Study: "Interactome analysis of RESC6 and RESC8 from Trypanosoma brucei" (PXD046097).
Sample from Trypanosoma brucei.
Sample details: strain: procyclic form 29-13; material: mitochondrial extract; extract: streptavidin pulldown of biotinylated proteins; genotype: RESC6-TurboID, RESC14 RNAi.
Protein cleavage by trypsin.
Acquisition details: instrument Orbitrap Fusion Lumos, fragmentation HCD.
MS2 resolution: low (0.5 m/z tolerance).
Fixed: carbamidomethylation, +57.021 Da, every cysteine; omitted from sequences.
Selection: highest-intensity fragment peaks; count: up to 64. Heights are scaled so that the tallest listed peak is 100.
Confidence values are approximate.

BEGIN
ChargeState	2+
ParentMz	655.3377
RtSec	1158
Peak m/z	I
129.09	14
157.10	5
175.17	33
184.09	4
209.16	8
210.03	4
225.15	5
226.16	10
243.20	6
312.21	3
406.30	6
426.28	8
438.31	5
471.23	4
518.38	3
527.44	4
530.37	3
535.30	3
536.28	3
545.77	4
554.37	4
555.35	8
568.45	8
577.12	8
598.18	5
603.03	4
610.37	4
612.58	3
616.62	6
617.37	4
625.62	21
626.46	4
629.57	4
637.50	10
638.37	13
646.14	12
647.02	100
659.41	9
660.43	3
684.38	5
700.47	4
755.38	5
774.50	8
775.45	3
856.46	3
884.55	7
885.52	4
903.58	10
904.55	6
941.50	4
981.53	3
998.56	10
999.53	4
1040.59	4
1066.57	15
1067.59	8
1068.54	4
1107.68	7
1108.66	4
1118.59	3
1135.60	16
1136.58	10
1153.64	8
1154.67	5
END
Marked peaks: y1 +R at 175.17, y2 +H at 312.21, y3 +N at 426.28, y4 +E at 555.35, y5 +E at 684.38, y7 +QE at 941.50, y7^2 at 471.23, y8 +V at 1040.59, y9 +L at 1153.64, b5 at 626.46, b6 +E at 755.38, b7 +E at 884.55, b8 +N at 998.56, b9 +H at 1135.60, y1-18 at 157.10, b8-17 at 981.53, b9-17 at 1118.59, a1 at 129.09, a7 at 856.46, prec-18^2 at 646.14, b7 isotope at 885.52, b8 isotope at 999.53, y9 isotope at 1154.67
Candidates:
- RLVQEEENHR: 99%
PTMs: none
Formula: C53H88N20O19
Precursor mass error: +5.6 ppm
Explained intensity: 33%
Cleavages seen: 8 of 9
Source protein: Paraflagellar rod component, putative (Tb11.01.5100, Q382I7)
Neutral mass: 1308.661 Da
Residues whose order the peaks leave open: Q4-E5